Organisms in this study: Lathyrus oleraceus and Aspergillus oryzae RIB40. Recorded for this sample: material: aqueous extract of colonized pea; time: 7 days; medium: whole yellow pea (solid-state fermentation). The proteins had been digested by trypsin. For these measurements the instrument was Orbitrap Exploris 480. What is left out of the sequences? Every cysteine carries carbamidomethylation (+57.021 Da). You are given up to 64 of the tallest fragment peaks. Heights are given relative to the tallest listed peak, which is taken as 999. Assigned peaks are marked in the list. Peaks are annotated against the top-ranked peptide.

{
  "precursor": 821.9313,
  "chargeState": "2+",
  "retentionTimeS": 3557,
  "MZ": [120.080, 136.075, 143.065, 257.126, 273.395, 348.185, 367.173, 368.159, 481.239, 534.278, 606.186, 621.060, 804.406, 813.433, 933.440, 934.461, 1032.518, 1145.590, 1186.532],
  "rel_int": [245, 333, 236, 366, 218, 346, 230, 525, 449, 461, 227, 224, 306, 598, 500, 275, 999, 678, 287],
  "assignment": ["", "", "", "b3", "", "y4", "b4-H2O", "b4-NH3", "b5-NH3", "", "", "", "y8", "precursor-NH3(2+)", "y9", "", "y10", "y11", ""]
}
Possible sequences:
1) QGAQLLVEGNVWSGGK (prob. 90%)
Mods: none | Molecular formula: C72H115N21O23 | Theoretical neutral mass: 1641.8475 Da | Precursor error: +0.4 ppm | Explained intensity: 67% | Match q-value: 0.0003 | Source protein: Probable pectate lyase A (plyA, Q2U8R6) | Species: Aspergillus oryzae | Measured neutral mass: 1641.848 Da | Order taken from the database: Q1-A3, Q4-L5, G9-W12, S13-K16